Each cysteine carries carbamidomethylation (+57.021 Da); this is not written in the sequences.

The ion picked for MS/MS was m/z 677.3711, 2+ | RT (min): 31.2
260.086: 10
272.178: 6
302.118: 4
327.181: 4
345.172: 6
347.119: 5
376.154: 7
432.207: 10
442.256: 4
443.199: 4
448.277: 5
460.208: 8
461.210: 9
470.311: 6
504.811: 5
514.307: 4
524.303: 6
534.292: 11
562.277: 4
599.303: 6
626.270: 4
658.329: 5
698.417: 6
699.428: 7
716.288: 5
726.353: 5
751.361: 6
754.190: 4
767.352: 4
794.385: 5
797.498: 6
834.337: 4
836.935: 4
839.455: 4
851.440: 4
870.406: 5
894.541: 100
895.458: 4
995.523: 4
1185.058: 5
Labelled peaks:
470.311,y(4)
698.417,y(6)
797.498,y(7)
894.541,y(8)
347.119,b(4)
460.208,b(5)
767.352,b(8)-H2O
432.207,a(5)
260.086,SGD internal
Suggested sequence: SSGDLPVEVVVPR
Assignment confidence: 0.90
Modifications: none; Formula: C59H100N16O20; Monoisotopic mass: 1352.7300 Da; Precursor error: -1.7 ppm; Bond coverage: 5 of 12; Stretches of unproven order: S1-D4, E8-V9, V10-R13

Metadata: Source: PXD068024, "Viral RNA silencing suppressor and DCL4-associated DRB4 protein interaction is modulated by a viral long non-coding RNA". Taxon: Nicotiana benthamiana. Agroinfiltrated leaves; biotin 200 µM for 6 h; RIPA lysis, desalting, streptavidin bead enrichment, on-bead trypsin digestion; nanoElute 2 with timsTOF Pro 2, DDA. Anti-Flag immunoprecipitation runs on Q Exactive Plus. Sample conditions: material: leaf; treatment: TurboID-EYFP-p14 (bait); extract: streptavidin enrichment of biotinylated proteins; dose: 200 µM biotin; time: 40 h post-infiltration plus 6 h biotin; method: timsTOF Pro 2, DDA. Proteolysis was carried out with trypsin.